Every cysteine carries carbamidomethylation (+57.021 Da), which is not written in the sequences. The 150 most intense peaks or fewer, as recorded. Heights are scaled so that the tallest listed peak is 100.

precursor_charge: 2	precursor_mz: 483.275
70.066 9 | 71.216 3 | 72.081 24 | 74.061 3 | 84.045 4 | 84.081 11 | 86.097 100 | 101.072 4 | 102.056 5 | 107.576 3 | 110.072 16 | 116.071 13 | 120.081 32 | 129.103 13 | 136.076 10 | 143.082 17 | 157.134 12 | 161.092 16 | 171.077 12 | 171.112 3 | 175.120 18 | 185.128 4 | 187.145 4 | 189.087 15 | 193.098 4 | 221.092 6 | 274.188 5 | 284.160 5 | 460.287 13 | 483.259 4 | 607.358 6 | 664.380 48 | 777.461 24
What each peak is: 175.120 y1, 460.287 y4, 607.358 y5, 664.380 y6, 777.461 y7, 189.087 b2, 171.077 b2-H2O, 284.160 b3-H2O, 161.092 a2, 157.134 internal AL-CO, 171.112 internal LG, 185.128 internal AL, 74.061 imm(T), 86.097 imm(L/I), 120.081 imm(F)
Best match: STLGFALTR
Assignment confidence: 0.99
Modified residues: none | Elemental formula: C43H72N12O13 | Explained intensity: 67% | Bond coverage: 5 of 8 | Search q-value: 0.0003 | Observed mass: 964.535 Da | Residues whose order the peaks leave open: S1-T2, A6-T8

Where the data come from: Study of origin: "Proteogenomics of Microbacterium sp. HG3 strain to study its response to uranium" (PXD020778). Source species: Microbacterium sp. Recorded for this sample: strain: HG3. The enzyme used for digestion was trypsin. Acquired on Q Exactive HF.